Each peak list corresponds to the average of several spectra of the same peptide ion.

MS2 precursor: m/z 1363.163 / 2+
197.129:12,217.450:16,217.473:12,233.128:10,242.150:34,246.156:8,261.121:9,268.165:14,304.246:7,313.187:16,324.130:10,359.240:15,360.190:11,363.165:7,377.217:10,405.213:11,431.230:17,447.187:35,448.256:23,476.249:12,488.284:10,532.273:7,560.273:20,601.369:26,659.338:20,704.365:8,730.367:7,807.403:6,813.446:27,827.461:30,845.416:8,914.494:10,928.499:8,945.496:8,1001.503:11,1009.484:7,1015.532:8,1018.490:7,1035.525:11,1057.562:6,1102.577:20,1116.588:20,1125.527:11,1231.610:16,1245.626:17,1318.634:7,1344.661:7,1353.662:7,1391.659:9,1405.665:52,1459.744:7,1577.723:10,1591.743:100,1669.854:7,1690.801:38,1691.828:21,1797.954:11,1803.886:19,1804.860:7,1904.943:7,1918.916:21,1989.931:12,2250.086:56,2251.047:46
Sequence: GLAYAPYADLVWC[Carbamidomethyl]ETS[Methyl]TPDLELAR
Conf.: 0.99
Next best: n/a
PTMs: carbamidomethylation on C13 and methylation on S16
Explained intensity: 64%
Protein: Isocitrate lyase (aceA, P0A9G6)
Organism: Escherichia coli
Marked peaks:
1591.743 → y13
2250.086 → y19
1405.665 → y12
1690.801 → y14
447.187 → internal PYAD
242.150 → b3
813.446 → y7
601.369 → y5
448.256 → a5
1918.916 → y16
1691.828 → y14 iso1
560.273 → internal PYADL
659.338 → internal PYADLV
1116.588 → y10
1803.886 → y15
1245.626 → y11
359.240 → y3
476.249 → b5
1989.931 → y17
1125.527 → y19(2+)
405.213 → b4
1035.525 → b10
914.494 → y8
488.284 → y4
377.217 → a4
233.128 → internal PY-CO
261.121 → internal PY
1015.532 → y9
246.156 → y2
1804.860 → y15 iso1
807.403 → b8

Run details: Sample origin: Escherichia coli. Ion dissociation was performed by HCD.